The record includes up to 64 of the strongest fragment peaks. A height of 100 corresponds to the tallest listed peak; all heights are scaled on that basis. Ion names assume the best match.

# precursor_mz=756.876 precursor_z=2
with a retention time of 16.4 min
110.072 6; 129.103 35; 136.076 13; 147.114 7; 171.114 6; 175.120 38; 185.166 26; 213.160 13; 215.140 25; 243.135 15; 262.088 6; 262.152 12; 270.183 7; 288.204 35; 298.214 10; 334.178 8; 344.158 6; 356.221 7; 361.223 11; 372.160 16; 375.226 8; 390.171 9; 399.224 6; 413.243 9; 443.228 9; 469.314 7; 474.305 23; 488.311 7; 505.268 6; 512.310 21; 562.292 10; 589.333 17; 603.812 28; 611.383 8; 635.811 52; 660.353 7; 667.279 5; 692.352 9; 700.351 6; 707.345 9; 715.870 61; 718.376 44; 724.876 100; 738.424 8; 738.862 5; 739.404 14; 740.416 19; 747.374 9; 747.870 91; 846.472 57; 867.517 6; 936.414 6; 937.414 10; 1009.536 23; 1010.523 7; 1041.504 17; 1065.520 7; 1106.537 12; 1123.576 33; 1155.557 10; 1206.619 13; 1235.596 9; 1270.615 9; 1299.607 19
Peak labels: 175.120 [y1 +R], 262.152 [y2 +S], 361.223 [y3 +V], 474.305 [y4 +I], 589.333 [y5 +D], 718.376 [y6 +E], 846.472 [y7 +K], 1009.536 [y8 +Y], 505.268 [y8++], 1123.576 [y9 +N], 562.292 [y9++], 1270.615 [y10 +M(ox)], 635.811 [y10++], 692.352 [y11++ +I], 243.135 [b2 +EI], 390.171 [b3 +M(ox)], 667.279 [b5 +NY], 1206.619 [y10-CH4SO], 603.812 [y10-CH4SO++], 660.353 [y11-CH4SO++], 372.160 [b3-H2O], 215.140 [a2], 724.876 [precursor-CH4SO++], 747.870 [precursor-H2O++], 185.166 [int. IV-CO], 213.160 [int. IV], 262.088 [int. M(ox)N], 136.076 [Imm-Y]
Putative peptide: EIM(ox)NYKEDIVSR [99%]
PTMs: oxidation on M3 | Theoretical neutral mass: 1511.7290 Da | Bonds covered: 11 of 11 | Taxon: Nitratidesulfovibrio vulgaris | Residues the ladder does not order: none

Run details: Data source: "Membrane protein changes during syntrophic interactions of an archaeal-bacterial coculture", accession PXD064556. Species listed for the study: Nitratidesulfovibrio vulgaris str. Hildenborough and Methanococcus maripaludis S2. Sample conditions: material: whole cells; medium: CCMA medium, anaerobic, 37 °C; time: stationary phase. Protease: trypsin. The instrument was Orbitrap Exploris 480, and the fragmentation method was HCD.